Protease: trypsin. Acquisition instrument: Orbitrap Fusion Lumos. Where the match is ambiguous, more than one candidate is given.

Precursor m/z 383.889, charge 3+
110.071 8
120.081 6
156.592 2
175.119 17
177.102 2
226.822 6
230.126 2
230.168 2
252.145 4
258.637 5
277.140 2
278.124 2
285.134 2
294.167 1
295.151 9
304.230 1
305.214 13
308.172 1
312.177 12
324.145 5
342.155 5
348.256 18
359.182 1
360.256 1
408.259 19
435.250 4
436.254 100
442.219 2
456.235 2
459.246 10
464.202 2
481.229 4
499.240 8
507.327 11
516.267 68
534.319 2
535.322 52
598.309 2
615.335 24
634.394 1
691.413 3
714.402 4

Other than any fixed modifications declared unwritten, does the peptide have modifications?
Yes. Reportable: a TMTpro tag on the N-terminus.

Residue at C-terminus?
R, arginine.

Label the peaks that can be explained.
y1: 175.119
y2: 312.177
y2++: 156.592
y3: 459.246
y3++: 230.126
y4: 516.267
y4++: 258.637
y5: 615.335
y5++: 308.172
y6: 714.402
b1: 436.254
b2: 535.322
b3: 634.394
b4: 691.413
y2-H2O: 294.167
y2-NH3: 295.151
y3-NH3: 442.219
y4-NH3: 499.240
y5-NH3: 598.309
a1: 408.259
a2: 507.327
FH internal: 285.134
GFH internal: 342.155
Imm-H: 110.071
Imm-F: 120.081
intact tag: 305.214

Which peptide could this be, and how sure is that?
[TMTpro]-MVVGFHR
Confidence: confident

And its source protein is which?
Carbonic anhydrase (cah, Q6MKW8), residues 31 to 37.

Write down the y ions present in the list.
y1, y2, y3, y4, y5 and y6.

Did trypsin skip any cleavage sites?
Missed cleavages: none.